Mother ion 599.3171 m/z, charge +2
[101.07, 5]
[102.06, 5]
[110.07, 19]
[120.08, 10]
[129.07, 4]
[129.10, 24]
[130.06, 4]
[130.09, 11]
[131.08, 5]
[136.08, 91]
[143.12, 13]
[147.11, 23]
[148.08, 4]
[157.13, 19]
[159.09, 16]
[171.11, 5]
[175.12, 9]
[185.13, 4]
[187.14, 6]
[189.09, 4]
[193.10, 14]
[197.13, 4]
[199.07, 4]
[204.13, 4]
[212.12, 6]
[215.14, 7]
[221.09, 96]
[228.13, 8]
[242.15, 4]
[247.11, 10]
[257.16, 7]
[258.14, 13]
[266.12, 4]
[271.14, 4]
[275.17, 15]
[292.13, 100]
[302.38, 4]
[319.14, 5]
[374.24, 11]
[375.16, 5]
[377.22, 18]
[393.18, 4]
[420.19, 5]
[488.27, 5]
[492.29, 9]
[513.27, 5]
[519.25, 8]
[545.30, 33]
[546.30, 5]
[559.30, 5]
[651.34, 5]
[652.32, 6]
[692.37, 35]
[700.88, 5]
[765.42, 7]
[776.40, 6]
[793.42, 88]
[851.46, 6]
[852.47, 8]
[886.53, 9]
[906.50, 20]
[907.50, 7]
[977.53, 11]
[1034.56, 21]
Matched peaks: 147.11 [y1 +K]; 275.17 [y2 +Q]; 374.24 [y3 +V]; 545.30 [y5 +GN]; 692.37 [y6 +F]; 793.42 [y7 +T]; 906.50 [y8 +I]; 977.53 [y9 +A]; 1034.56 [y10 +G]; 221.09 [b2 +YG]; 292.13 [b3 +A]; 129.10 [y1-H2O]; 130.09 [y1-NH3]; 257.16 [y2-H2O]; 258.14 [y2-NH3]; 776.40 [y7-NH3]; 193.10 [a2]; 129.07 [internal GA]; 157.13 [internal AI-CO]; 185.13 [internal AI]; 187.14 [internal IT-CO]; 197.13 [internal IT-H2O]; 215.14 [internal IT]; 228.13 [internal VQ]; 242.15 [internal GAI]; 271.14 [internal GNV]; 319.14 [internal FGN]; 420.19 [internal TFGN]; 101.07 [imm Q]; 120.08 [imm F]; 136.08 [imm Y]; 546.30 [y5 isotope]; 907.50 [y8 isotope]
Candidate: YGAITFGNVQK (confidence 0.99)
Modifications: none; Mass error: +0.6 ppm; Share of listed intensity explained: 76%; Cleavages seen: 9 of 10; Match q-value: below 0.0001; Neutral mass: 1196.620 Da

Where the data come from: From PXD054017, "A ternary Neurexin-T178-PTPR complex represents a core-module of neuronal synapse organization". Species listed for the study: Mus musculus and Rattus norvegicus. Experimental condition: material: brain membrane fraction; treatment: none (input membranes); method: Q Exactive HF-X, HCD top25. The proteins underwent trypsin digestion. MS2 fragmentation method: HCD.